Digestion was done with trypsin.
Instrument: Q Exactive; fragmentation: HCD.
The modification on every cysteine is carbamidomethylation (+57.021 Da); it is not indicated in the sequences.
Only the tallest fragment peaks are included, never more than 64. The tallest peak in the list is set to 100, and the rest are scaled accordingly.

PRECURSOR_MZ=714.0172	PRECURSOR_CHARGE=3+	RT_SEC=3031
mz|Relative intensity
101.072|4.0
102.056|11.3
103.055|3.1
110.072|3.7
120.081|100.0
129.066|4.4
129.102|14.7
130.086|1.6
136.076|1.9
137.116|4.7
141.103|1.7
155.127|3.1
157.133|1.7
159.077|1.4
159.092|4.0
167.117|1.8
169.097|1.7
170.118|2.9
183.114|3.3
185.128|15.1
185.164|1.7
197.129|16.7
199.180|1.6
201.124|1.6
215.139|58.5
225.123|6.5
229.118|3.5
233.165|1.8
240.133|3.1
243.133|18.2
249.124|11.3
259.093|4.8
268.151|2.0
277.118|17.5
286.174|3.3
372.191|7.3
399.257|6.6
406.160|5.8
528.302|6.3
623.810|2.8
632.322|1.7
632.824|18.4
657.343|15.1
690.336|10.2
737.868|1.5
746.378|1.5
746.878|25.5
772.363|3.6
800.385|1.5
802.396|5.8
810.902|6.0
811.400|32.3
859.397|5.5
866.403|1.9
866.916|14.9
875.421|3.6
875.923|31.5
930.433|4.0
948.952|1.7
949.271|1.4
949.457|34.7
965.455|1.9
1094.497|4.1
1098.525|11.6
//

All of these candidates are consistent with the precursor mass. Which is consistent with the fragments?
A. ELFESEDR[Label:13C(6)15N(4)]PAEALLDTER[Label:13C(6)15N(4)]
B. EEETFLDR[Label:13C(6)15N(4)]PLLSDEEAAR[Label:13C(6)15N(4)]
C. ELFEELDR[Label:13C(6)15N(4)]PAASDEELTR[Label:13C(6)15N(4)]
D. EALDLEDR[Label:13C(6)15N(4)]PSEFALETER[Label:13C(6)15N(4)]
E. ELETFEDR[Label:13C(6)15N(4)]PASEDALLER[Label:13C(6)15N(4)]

Option C. The b and y ions that match come to 5 for A, 2 for B, 16 for C, 2 for D and 3 for E.

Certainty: 99%
Ions assigned: {"102.056": "a1", "120.081": "imm(F)", "141.103": "internal-PA-CO", "159.077": "internal-AS", "167.117": "y1-H2O", "169.097": "internal-PA", "185.128": "y1", "201.124": "internal-LD-CO", "215.139": "a2", "225.123": "b2-H2O", "229.118": "internal-LD", "240.133": "internal-PAA", "243.133": "b2", "249.124": "internal-FE-CO", "259.093": "internal-EE", "277.118": "internal-FE", "286.174": "y2", "372.191": "b3-H2O", "399.257": "y3", "406.160": "internal-FEE", "528.302": "y4", "623.810": "y11-H2O(2+)", "632.322": "b11-H2O(2+)", "632.824": "y11(2+)", "657.343": "y5", "690.336": "y12(2+)", "737.868": "y13-H2O(2+)", "746.878": "y13(2+)", "772.363": "y6", "802.396": "y14-H2O(2+)", "811.400": "y14(2+)", "859.397": "y7", "866.916": "y15-H2O(2+)", "875.923": "y15(2+)", "930.433": "y8", "949.457": "y16(2+)", "1098.525": "y10"}